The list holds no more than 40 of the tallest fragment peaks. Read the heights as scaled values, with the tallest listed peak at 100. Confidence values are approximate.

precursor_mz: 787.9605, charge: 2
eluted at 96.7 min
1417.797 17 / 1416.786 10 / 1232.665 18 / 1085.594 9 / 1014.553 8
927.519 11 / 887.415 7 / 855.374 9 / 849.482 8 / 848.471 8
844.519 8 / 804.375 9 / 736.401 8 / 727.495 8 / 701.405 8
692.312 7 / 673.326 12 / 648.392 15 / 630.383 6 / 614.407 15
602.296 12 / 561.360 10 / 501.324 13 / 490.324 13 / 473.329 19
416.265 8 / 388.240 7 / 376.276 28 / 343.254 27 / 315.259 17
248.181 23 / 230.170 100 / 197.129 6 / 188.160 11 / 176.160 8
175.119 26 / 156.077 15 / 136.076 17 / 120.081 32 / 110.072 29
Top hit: [+229.1629]-LFASPVVSELQR
Conf.: 99%
Mods: a TMT 6/10/11-plex tag on the N-terminus | Chemical formula: C69[13C]4H120N17[15N]O20 | Theoretical neutral mass: 1573.9031 Da | Intensity explained: 49% | Backbone bonds with an ion: 7 of 11 | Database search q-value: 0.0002 | Protein match: Alpha-2-macroglobulin (A2M, A0A8C0PDB0) | Position in protein: 705-716 | Protein's organism: Canis lupus | Measured neutral mass: 1573.906 Da | Order not fixed by the main ion series: P5-V6, V7-E9, L10-Q11
Ion assignments: y1 +R at 175.119; y3 +LQ at 416.265; y8 at 927.519; y9 +S at 1014.553; y10 +A at 1085.594; y11 +F at 1232.665; b1 +[+229.1629]-L at 343.254; b2 +F at 490.324; b3 +A at 561.360; b4 +S at 648.392; b6 +PV at 844.519; b4-H2O at 630.383; a1 at 315.259; immonium F at 120.081; whole tag at 230.170
Probably co-isolated: [+229.1629]-TGLLLLSSADK[+229.1629], 2+, precursor 788.49. Ions: y1 at 376.276; b2 at 388.240; b3 at 501.324; b4 at 614.407; b5 at 727.495; y5 at 736.401

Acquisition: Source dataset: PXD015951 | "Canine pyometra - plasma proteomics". Sample: Canis lupus familiaris. Sample conditions: material: blood plasma. Digestion: trypsin. Note that the instrument was Q Exactive Plus.